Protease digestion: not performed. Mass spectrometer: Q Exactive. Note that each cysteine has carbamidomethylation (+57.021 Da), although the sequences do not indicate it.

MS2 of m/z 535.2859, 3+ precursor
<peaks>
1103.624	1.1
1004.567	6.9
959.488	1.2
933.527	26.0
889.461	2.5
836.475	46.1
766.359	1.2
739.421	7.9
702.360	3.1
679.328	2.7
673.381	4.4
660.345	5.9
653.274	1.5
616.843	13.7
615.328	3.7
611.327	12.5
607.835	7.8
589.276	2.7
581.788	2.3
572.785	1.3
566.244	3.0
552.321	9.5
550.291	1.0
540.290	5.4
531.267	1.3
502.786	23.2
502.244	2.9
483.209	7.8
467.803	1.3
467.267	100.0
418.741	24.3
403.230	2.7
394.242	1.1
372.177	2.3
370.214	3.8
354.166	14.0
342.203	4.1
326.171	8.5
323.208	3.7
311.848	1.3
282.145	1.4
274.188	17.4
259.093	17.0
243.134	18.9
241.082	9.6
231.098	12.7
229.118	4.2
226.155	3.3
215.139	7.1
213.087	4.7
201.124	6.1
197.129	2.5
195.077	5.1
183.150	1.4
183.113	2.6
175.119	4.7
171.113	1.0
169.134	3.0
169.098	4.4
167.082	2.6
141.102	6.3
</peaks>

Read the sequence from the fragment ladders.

In neutral form, the 3+ precursor at m/z 535.2859 has a mass of 1602.836 Da.

In the y series, reading runs from the C-terminus and begins at water plus a proton (19.018):
y1 175.119: +156.101 = R
y2 274.188: +99.069 = V
y3 403.230: +129.042 = E
y4 540.290: +137.060 = H
y5 611.327: +71.037 = A
y6 739.421: +128.094 = K
y7 836.475: +97.054 = P
y8 933.527: +97.052 = P
y9 1004.567: +71.040 = A
y10 1103.624: +99.057 = V
Last y -> MH+ (whole peptide): 500.22 = a stretch of undetermined residues

b ladder as read from the N-terminus, with a proton (1.007) as the base:
b2 259.093: +258.086 = a mass that would fit E + E
b3 372.177: +113.084 = L/I

The complement of y 1103.624 lies 129.05 from b 372.177: E

These steps get as far as <gap 258.086>LEVAPPKAHEVR, leaving the gaps open. L is written for L/I.

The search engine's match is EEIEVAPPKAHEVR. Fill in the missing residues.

258.086: EE, 258.085 by calculation
Peptide mass: 1602.837 Da (calculated).

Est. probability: 0.99
Peak assignments:
- int(AP-CO), 141.102
- int(AP), 169.098
- int(VA), 171.113
- y1, 175.119
- int(EV-CO), 201.124
- int(EI-CO), 215.139
- int(PK), 226.155
- int(EV), 229.118
- a2, 231.098
- b2-H2O, 241.082
- int(EI), 243.134
- b2, 259.093
- y2, 274.188
- int(PPK), 323.208
- int(IEV), 342.203
- b3-H2O, 354.166
- y6++, 370.214
- b3, 372.177
- int(APPK), 394.242
- y3, 403.230
- y7++, 418.741
- y8++, 467.267
- b4-H2O, 483.209
- y9++, 502.786
- y4, 540.290
- y10++, 552.321
- y11-H2O++, 607.835
- y5, 611.327
- y11++, 616.843
- int(PPKAHE), 660.345
- y12++, 673.381
- y6, 739.421
- y7, 836.475
- y8, 933.527
- y9, 1004.567
- y10, 1103.624